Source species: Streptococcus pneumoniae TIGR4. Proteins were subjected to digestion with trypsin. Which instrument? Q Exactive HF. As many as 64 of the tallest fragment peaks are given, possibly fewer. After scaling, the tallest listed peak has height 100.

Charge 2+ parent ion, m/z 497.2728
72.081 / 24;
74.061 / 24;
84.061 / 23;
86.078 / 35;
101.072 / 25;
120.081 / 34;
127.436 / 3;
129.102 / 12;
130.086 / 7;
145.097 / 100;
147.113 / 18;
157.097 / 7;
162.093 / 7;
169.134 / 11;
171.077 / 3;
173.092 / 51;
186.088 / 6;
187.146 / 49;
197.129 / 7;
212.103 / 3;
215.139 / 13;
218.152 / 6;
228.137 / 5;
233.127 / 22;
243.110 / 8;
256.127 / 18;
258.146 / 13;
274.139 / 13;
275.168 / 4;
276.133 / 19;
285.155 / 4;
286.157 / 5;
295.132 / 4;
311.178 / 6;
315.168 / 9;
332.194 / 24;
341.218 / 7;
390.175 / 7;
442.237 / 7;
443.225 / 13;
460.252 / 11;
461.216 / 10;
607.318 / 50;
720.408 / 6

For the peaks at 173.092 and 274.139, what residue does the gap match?
The spacing comes out at 101.047. That corresponds to threonine (T), residue mass 101.048.

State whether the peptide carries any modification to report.
Nope.

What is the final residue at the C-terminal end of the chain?
K, that is, lysine.

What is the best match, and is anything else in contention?
TATIFQNAK (confident)

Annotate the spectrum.
74.061: a1
101.072: immonium Q
120.081: immonium F
129.102: y1-18
130.086: y1-17
145.097: a2
147.113: y1
173.092: b2
186.088: int NA
187.146: int TI-28
197.129: int TI-18
215.139: int TI
218.152: y2
243.110: int QN
256.127: b3-18
274.139: b3
276.133: int FQ
315.168: y3-17
332.194: y3
390.175: int FQN
443.225: y4-17
460.252: y4
461.216: int FQNA
607.318: y5
720.408: y6

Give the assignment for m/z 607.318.
m/z 607.318 represents y5, namely the last 5 residues (FQNAK), charge 1+.

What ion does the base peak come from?
Peak m/z 145.097 -> a2: the first 2 residues (TA), charge 1+, minus CO.